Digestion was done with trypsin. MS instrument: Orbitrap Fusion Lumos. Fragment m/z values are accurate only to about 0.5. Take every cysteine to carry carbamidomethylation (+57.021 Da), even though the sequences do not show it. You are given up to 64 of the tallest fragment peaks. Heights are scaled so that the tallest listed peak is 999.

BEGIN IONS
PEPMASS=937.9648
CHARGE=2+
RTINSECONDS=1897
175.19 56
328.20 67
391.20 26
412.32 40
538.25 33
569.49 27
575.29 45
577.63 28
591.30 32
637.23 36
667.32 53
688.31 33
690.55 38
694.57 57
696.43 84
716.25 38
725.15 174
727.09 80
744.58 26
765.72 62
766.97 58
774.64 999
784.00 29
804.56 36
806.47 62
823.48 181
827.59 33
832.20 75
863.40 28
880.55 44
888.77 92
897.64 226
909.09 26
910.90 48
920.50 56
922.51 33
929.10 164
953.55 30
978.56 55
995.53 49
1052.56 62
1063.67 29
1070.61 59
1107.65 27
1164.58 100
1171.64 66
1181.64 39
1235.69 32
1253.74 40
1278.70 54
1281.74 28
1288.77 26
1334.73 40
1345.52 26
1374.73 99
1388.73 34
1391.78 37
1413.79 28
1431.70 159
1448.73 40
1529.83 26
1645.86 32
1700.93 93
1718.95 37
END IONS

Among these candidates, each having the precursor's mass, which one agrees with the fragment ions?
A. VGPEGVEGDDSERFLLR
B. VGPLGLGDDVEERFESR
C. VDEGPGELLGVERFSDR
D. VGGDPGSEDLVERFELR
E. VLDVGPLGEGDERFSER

The answer is E.

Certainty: 99%
Explained peaks:
y14 2+ 774.64
y6 823.48
y13 2+ 725.15
precursor-H2O 2+ 929.10
y13-NH3 1431.70
y10-NH3 1164.58
y12-NH3 1374.73
b16 1700.93
y16 2+ 888.77
y12 2+ 696.43
y15 2+ 832.20
b3 328.20
y6-NH3 806.47
b11 1052.56
y1 175.19
y8-NH3 978.56
y8 995.53
b9 880.55
y13 1448.73
y12 1391.78
y4 538.25
y10 2+ 591.30
y15-NH3 1645.86
y14-H2O 1529.83
y3 391.20